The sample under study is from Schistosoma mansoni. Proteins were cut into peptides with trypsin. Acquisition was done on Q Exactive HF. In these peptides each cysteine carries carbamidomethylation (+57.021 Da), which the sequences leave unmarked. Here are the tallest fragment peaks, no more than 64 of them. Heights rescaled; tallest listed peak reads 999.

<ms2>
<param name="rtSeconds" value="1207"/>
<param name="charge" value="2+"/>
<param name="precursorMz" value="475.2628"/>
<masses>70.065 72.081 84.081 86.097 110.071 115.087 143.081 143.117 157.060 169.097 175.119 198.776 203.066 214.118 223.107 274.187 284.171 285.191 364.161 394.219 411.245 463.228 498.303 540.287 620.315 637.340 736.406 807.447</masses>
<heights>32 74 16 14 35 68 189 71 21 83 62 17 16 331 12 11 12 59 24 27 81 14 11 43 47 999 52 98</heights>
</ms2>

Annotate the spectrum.
175.119 -> y1 +R, 274.187 -> y2 +V, 411.245 -> y3 +H, 540.287 -> y4 +E, 637.340 -> y5 +P, 736.406 -> y6 +V, 807.447 -> y7 +A, 143.081 -> b2 +AA, 214.118 -> b3 +A, 394.219 -> y3-NH3, 620.315 -> y5-NH3, 115.087 -> a2, 364.161 -> int. PEH, 463.228 -> int. VPEH, 70.065 -> P immonium, 72.081 -> V immonium, 110.071 -> H immonium

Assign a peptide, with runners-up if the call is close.
1) AAAVPEHVR: firm, 99%

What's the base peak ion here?
m/z 637.340 is due to y5, that is, the last 5 residues (PEHVR), charge 1+.